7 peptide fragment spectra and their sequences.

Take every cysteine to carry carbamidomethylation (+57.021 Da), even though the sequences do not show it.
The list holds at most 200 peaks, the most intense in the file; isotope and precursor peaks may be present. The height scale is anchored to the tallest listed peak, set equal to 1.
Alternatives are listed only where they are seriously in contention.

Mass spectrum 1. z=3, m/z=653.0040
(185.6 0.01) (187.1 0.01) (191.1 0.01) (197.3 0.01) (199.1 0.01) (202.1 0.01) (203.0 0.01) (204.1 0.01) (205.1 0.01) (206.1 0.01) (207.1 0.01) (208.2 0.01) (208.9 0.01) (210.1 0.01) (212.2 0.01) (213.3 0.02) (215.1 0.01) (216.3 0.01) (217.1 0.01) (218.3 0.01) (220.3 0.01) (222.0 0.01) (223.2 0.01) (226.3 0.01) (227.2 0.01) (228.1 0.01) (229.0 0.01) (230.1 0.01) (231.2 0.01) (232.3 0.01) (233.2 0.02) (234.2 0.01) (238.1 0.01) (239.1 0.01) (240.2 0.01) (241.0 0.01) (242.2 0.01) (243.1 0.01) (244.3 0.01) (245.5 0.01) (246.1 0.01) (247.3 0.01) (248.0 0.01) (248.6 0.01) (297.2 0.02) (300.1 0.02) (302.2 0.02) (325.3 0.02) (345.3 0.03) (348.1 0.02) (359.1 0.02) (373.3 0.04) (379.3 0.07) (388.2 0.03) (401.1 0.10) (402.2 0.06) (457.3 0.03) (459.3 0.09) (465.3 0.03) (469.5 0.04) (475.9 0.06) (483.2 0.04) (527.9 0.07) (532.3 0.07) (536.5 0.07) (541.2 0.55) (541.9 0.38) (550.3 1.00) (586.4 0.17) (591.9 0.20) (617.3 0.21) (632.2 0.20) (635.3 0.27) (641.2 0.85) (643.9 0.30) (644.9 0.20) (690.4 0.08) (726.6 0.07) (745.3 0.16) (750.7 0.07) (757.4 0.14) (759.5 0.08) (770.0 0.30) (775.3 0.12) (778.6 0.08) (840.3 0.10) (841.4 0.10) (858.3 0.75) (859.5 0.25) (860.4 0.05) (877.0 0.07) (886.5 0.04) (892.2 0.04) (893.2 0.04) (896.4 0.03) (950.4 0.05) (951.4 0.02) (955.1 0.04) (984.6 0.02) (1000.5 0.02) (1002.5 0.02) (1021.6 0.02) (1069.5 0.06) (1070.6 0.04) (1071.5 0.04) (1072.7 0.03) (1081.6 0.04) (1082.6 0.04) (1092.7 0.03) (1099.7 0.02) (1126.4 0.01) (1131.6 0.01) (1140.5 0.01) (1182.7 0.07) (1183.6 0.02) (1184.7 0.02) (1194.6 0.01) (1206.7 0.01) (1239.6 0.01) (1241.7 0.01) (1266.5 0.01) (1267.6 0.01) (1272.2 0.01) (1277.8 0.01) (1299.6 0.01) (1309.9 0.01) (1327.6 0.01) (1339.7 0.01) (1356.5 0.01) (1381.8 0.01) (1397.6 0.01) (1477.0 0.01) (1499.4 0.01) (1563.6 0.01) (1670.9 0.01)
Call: VSDVSQEIPGGIGTGTGGGLR
Est. probability: 99%
Peak identities: 550.3: y13++ | 858.3: b8 | 541.2: y13-H2O++ | 770.0: y17-H2O++ or b17-NH3++ | 859.5: b8 13C | 617.3: y7 | 591.9: b12++ | 745.3: b7 | 757.4: y9-H2O | 775.3: y9 | 840.3: b8-H2O | 401.1: b4 | 459.3: y5 | 778.6: b17++ | 690.4: b15-H2O++ | 877.0: y19-H2O++ | 1069.5: b11 | 1081.6: y13-H2O | 1070.6: b11 13C | 345.3: y3 | 388.2: y9++

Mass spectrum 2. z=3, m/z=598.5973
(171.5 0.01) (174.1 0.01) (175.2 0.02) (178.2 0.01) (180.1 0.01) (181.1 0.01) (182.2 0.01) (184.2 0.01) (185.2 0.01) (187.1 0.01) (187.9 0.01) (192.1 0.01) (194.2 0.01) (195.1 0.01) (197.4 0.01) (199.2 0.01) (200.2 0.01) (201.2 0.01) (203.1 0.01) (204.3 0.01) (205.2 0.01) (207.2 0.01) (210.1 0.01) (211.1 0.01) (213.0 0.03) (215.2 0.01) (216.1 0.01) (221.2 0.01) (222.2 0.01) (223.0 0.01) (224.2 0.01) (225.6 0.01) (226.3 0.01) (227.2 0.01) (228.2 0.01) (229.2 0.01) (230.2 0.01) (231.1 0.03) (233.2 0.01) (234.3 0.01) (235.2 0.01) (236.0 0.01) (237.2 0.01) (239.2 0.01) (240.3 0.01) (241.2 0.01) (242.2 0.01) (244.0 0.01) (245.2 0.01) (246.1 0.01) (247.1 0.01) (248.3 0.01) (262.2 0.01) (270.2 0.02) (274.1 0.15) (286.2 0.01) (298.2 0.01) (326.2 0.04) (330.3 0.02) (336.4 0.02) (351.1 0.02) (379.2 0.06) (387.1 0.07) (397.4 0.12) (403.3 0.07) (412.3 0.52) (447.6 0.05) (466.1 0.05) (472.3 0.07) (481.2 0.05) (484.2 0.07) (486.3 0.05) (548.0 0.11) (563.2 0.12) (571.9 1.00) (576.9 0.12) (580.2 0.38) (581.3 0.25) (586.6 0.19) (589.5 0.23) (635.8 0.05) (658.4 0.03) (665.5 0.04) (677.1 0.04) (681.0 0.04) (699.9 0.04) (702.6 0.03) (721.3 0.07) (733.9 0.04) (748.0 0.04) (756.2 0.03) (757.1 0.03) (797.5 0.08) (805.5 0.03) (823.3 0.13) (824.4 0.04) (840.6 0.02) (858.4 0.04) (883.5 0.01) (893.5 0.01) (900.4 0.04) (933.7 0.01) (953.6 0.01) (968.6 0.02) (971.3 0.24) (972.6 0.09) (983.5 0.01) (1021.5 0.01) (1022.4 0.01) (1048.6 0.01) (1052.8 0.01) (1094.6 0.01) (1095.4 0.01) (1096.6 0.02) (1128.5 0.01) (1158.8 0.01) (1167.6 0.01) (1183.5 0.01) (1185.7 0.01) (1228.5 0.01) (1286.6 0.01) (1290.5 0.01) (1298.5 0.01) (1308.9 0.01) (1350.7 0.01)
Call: LSVGGHDYAAPDSSM[Oxidation]DR
Est. probability: 90%
Peak identities: 412.3: y7++ | 971.3: b10 | 823.3: y7 | 797.5: y15++ | 635.8: b13++ | 486.3: b10++ | 447.6: y8++ | 900.4: b9 | 748.0: y14++ | 824.4: y7 13C

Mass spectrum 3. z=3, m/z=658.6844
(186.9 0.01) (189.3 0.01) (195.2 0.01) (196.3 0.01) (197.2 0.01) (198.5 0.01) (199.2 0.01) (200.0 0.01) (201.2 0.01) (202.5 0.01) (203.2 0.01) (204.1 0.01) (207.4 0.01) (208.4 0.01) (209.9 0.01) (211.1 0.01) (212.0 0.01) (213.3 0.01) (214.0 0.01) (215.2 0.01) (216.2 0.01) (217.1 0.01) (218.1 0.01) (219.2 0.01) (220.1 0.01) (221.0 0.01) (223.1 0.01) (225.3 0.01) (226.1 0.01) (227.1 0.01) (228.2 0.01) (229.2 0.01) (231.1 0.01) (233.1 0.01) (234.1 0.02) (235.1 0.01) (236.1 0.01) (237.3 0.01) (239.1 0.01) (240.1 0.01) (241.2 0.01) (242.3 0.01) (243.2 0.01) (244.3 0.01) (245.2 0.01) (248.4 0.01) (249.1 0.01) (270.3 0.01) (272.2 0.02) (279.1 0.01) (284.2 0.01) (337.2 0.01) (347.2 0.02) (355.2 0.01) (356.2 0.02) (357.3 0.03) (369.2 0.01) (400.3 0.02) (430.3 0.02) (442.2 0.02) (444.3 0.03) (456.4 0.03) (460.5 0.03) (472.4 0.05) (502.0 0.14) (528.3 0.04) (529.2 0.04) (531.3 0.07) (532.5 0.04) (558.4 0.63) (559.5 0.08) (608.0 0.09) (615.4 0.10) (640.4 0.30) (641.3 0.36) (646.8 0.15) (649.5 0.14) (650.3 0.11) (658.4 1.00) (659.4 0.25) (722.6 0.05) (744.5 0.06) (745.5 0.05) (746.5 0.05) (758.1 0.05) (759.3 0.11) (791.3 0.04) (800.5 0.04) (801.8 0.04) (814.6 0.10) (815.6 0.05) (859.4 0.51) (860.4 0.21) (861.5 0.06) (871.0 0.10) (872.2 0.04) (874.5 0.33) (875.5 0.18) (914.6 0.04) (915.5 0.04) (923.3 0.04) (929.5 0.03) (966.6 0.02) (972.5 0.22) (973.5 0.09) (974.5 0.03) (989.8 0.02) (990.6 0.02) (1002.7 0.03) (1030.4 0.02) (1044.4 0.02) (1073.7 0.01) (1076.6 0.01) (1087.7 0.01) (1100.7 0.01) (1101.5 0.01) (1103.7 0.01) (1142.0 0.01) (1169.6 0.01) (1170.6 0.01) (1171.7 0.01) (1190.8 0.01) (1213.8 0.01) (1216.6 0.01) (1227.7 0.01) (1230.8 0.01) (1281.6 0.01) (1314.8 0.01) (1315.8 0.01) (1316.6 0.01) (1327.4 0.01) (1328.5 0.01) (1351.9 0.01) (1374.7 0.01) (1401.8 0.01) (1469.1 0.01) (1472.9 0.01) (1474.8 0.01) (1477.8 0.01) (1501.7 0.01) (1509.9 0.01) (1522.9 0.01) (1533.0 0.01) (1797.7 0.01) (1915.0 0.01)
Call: LRSEEEDLKDVEALLSK
Est. probability: 99%
Peak identities: 558.4: y10++ | 859.4: b7 | 874.5: y8 | 972.5: b8 | 860.4: b7 13C | 875.5: y8 13C | 649.5: b11-NH3++ | 502.0: y9++ | 759.3: y7 | 615.4: b5 | 871.0: b15++ | 814.6: b14++ | 973.5: b8 13C | 531.3: y5 | 722.6: b12++ | 758.1: b13++ | 800.5: y14-H2O++ | 914.6: b16++ | 1002.7: y9 | 460.5: y4 | 357.3: b3 | 347.2: y3 | 442.2: y4-H2O | 430.3: b7++ | 234.1: y2 | 1100.7: b9

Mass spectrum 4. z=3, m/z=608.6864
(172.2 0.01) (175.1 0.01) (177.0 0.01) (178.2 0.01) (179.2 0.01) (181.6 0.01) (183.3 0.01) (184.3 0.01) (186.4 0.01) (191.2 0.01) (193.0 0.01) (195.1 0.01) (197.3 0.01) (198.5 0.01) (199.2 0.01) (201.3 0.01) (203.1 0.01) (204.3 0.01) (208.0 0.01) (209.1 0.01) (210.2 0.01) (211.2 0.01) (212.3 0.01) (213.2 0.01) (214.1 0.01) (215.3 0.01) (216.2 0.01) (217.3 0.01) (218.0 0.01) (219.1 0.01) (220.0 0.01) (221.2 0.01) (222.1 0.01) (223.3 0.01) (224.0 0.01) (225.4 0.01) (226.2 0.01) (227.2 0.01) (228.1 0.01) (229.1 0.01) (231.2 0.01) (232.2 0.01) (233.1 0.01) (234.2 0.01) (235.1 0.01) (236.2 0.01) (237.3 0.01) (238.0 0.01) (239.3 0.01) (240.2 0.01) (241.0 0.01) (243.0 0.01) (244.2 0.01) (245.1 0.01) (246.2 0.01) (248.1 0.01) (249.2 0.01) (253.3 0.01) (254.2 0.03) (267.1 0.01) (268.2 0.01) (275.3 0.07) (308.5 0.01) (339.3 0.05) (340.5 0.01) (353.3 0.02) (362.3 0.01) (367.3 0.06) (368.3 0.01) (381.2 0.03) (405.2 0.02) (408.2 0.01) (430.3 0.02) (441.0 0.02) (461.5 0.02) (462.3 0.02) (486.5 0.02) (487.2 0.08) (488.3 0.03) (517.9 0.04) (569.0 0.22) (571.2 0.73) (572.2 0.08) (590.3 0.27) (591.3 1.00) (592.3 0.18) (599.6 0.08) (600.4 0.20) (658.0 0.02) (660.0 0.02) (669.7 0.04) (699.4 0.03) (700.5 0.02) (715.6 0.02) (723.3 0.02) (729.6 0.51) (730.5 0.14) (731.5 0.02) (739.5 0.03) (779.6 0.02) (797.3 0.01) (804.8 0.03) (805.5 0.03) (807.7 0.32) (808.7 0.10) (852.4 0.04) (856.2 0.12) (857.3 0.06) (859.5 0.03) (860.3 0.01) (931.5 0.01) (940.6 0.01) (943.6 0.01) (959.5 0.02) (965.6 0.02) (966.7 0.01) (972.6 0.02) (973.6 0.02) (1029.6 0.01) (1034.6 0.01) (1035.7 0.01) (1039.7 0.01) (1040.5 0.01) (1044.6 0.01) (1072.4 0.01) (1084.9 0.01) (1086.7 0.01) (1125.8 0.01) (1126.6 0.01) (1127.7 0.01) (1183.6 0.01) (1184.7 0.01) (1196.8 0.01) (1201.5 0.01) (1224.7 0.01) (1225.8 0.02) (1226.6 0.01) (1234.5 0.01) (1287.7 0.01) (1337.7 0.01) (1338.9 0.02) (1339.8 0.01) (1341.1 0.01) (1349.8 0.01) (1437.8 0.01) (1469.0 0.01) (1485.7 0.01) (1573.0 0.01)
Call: LPGVPQFILCVLPDKK
Est. probability: 99%
Peak identities: 571.2: y15+++ | 729.6: y12++ | 807.7: y14++ | 600.4: y5 | 856.2: y15++ | 487.2: y4 | 275.3: y2 | 367.3: b4 | 339.3: a4 | 852.4: b8 | 669.7: b12++ | 739.5: b7 | 488.3: y4 13C | 859.5: y7 | 699.4: y6 | 965.6: b9 | 972.6: y8 | 973.6: y8 13C | 368.3: b4 13C | 860.3: y7 13C | 966.7: b9 13C

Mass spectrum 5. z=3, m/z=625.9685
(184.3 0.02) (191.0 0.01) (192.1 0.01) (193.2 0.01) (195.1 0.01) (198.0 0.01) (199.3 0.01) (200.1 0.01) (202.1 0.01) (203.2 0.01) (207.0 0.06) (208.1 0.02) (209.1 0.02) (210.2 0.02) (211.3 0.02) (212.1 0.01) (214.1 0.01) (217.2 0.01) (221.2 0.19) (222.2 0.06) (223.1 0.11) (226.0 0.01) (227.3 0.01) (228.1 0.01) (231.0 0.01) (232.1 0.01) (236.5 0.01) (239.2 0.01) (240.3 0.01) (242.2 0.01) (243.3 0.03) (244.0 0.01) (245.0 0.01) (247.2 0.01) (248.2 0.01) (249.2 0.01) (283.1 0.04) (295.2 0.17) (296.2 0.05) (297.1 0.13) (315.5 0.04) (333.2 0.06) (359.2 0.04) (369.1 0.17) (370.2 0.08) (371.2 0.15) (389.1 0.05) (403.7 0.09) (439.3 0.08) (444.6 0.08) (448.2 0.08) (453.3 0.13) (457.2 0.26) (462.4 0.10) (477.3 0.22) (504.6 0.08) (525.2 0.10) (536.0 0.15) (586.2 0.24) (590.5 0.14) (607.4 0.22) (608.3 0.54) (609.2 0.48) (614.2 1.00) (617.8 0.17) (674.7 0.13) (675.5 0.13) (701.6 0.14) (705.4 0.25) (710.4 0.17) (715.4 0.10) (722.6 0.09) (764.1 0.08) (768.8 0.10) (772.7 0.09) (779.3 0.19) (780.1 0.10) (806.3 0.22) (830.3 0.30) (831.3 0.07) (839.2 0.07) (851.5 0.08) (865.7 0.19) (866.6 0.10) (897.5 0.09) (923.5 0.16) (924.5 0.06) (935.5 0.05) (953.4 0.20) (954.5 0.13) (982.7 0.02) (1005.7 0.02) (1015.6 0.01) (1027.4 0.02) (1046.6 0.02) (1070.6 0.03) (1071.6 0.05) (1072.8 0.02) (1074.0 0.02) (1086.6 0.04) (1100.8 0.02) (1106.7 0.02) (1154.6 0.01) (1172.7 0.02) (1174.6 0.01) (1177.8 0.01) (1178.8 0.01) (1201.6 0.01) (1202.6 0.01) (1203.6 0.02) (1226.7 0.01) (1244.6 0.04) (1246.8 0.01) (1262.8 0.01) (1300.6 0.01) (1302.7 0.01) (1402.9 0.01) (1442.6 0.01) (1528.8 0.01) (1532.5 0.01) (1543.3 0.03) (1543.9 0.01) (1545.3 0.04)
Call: AGATGVAFTFFTEQDWK
Est. probability: 99%
Peak identities: 830.3: y14-H2O++ or y14-NH3++ | 457.2: b6 | 705.4: y5 | 586.2: b12++ | 806.3: y6 | 477.3: y7++ | 953.4: y7 | 865.7: b16++ or y15-H2O++ | 710.4: y11++ | 923.5: b10 | 536.0: b11++ | 453.3: b10-H2O++ | 954.5: y7 13C | 674.7: y10++ | 462.4: b10++ | 403.7: y6++ | 772.7: b15++ | 448.2: y3 | 439.3: b6-H2O | 839.2: y14++ | 333.2: y2 | 924.5: b10 13C | 935.5: y7-H2O | 283.1: b4-H2O | 1070.6: b11

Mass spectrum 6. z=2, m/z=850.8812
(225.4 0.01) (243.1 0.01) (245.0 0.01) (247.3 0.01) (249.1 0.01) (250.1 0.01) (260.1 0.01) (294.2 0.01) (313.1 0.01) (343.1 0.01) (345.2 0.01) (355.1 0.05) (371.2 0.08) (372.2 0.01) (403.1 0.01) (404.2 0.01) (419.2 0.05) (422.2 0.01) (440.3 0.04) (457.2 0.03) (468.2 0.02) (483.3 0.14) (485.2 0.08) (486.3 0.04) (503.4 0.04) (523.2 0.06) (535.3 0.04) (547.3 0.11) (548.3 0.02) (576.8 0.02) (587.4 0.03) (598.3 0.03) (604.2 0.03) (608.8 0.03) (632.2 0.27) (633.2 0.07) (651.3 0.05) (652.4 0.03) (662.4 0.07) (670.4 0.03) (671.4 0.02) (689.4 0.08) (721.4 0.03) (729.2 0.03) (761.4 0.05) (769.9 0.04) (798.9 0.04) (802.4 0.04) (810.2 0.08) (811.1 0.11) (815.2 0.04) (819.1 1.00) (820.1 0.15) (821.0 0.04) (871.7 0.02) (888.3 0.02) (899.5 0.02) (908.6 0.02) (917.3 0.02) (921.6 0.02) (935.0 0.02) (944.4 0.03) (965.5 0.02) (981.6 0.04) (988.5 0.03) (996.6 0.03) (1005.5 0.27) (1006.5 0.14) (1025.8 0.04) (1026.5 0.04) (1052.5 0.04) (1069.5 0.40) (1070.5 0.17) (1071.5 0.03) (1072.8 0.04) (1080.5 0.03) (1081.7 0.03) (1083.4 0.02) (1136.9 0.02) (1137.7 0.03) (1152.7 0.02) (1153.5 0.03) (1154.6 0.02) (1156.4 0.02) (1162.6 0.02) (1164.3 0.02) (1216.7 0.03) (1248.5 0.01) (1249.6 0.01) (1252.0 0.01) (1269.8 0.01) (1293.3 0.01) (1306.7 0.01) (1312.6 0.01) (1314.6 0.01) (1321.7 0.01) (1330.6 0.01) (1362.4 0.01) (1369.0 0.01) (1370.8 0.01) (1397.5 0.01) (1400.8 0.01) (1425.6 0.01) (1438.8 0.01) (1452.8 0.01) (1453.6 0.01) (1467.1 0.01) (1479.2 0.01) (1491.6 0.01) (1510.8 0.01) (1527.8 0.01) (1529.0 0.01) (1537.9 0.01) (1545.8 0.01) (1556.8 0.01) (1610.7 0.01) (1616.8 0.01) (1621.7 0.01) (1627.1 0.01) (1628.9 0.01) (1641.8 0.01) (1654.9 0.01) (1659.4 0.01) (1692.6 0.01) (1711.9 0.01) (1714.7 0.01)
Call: [Gln->pyro-Glu]-QMQNFPFYDKPM[Oxidation]R
Est. probability: 99%
Peak identities: 1069.5: y8 | 632.2: b5 | 1070.5: y8 13C | 547.3: y4 | 485.2: b4 | 371.2: b3 | 633.2: b5 13C | 662.4: y5 | 419.2: y3 | 1052.5: y8-NH3 | 535.3: y8++ | 486.3: b4 13C | 608.8: y9++ | 1216.7: y9 | 457.2: a4 | 604.2: a5 | 729.2: b6 | 468.2: b4-NH3 | 548.3: y4 13C | 372.2: b3 13C

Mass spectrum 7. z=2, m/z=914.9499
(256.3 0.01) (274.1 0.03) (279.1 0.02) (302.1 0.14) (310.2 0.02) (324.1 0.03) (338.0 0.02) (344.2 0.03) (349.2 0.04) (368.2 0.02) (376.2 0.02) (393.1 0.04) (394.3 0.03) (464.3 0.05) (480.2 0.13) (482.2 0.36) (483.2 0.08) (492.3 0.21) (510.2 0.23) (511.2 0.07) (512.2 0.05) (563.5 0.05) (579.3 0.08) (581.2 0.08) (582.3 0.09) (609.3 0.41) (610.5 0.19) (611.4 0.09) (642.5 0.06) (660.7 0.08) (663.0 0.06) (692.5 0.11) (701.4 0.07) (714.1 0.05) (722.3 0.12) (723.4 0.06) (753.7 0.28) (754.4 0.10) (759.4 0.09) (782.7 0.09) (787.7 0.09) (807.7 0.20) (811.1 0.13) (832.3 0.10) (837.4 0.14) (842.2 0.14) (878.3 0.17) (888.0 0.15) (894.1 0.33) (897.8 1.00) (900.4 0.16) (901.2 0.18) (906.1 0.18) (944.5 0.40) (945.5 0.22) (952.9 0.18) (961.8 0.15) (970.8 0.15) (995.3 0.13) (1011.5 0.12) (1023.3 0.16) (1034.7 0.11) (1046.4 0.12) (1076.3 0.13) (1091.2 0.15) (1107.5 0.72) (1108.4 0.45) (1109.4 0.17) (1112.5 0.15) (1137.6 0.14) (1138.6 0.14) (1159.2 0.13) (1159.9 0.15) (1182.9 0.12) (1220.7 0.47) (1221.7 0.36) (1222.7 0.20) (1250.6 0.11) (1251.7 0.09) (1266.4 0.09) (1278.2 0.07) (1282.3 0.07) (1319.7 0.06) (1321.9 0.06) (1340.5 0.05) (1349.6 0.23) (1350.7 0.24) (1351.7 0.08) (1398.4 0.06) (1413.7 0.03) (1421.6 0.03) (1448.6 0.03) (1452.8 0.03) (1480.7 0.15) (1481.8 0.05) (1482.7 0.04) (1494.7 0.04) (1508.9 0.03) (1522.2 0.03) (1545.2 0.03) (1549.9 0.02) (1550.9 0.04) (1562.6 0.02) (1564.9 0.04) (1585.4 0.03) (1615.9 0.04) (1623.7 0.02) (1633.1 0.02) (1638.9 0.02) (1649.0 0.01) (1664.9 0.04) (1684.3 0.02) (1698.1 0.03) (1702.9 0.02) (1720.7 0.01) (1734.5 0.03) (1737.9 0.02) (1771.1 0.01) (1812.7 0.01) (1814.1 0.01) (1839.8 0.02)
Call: [Gln->pyro-Glu]-QPDWVIYHDLVMTTK
Est. probability: 99%
Peak identities: 1107.5: y9 | 1220.7: y10 | 1108.4: y9 13C | 609.3: b5 | 944.5: y8 | 482.2: a4 | 1221.7: y10 13C | 753.7: y12++ | 1350.7: b11 13C | 1349.6: b11 | 510.2: b4 | 945.5: y8 13C | 492.3: b4-H2O | 906.1: p-H2O++ | 1480.7: b12 | 1137.6: b9 | 811.1: y13++ | 480.2: y4 | 722.3: b6 | 692.5: y6 | 1250.6: b10 | 1251.7: b10 13C | 581.2: a5 | 579.3: y5 | 511.2: b4 13C | 723.4: b6 13C | 1319.7: y11 | 1481.8: b12 13C | 349.2: y3 | 1564.9: b13-NH3 | 1664.9: b14-H2O | 324.1: b3 | 1452.8: a12

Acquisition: The sample analysed here came from Arabidopsis thaliana. enzyme=trypsin. Instrument used: LTQ Orbitrap Velos. Low-resolution MS/MS; allow 0.5 m/z on fragment masses.